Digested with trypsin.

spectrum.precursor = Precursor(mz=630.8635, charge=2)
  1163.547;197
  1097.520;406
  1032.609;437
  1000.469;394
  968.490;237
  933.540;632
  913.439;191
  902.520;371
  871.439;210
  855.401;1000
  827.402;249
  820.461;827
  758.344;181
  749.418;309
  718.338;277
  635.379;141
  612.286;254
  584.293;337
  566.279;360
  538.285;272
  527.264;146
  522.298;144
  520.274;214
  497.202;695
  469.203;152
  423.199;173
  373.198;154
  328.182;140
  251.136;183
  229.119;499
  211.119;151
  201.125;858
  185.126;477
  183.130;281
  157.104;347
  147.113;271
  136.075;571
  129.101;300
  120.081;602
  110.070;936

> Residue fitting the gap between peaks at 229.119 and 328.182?
Gap of 99.063 observed, consistent with residue mass 99.068 for valine (V).

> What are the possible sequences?
#1 EVVLANLDFLK | very strong, 99%

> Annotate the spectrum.
a2: 201.125
y7: 820.461
y8: 933.540
immonium F: 120.081
b2: 229.119
y9: 1032.609
y6: 749.418
y1-H2O: 129.101
y1: 147.113
y4: 522.298
y5: 635.379
b3: 328.182

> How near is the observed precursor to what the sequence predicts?
Taking 630.8635 as the calculated m/z, the error equals -0.1 ppm.

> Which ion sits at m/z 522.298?
m/z 522.298, ion y4, the last 4 residues (DFLK), charge 1+.